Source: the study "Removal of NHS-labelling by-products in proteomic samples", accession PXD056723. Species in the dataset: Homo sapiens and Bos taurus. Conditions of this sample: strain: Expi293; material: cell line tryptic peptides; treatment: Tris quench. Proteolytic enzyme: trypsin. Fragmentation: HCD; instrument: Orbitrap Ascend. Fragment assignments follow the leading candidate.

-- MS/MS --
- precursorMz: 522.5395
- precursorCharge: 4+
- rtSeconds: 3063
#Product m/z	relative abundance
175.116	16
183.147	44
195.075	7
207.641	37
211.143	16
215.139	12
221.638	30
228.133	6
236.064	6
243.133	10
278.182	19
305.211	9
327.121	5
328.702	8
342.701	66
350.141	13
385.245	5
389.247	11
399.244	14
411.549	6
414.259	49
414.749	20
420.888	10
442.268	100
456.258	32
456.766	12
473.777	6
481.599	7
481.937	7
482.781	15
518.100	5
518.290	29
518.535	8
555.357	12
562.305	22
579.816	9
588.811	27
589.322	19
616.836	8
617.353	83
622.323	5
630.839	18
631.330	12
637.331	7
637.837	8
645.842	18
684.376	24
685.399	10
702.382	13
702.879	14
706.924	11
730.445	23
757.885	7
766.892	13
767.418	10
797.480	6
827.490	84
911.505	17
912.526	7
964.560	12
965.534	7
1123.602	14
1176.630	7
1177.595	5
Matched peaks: y1 = 175.116 | PI-CO internal = 183.147 | PI internal = 211.143 | TL internal = 215.139 | b1^2+ = 221.638 | IN internal = 228.133 | LE internal = 243.133 | b2^2+ = 278.182 | cleaved tag = 305.211 | b3^2+ = 342.701 | PDH internal = 350.141 | y3 = 389.247 | b4^2+ = 399.244 | y7^2+ = 414.259 | b8^3+ = 420.888 | b1 = 442.268 | b5^2+ = 456.258 | y8-H2O^2+ = 473.777 | y8^2+ = 482.781 | y4 = 518.290 | b2 = 555.357 | b7^2+ = 562.305 | y10-H2O^2+ = 579.816 | y10^2+ = 588.811 | y5 = 617.353 | b8-NH3^2+ = 622.323 | b8^2+ = 630.839 | y11-NH3^2+ = 637.331 | y11-NH3^2+ isotope = 637.837 | y11^2+ = 645.842 | y12^2+ = 702.382 | y12^2+ isotope = 702.879 | y6 = 730.445 | y13-H2O^2+ = 757.885 | y13^2+ = 766.892 | b4 = 797.480 | y7 = 827.490 | b5 = 911.505 | y8 = 964.560 | b7 = 1123.602 | y10 = 1176.630
Call: (+304.21)-HLEINPDHPIVETLR [99%]
Molecular formula: C87[13C]7H152N24[15N]2O27; Monoisotopic mass: 2086.1496 Da; Precursor mass error: -9.9 ppm; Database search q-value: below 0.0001; Stretches of unproven order: P6-D7, T13-L14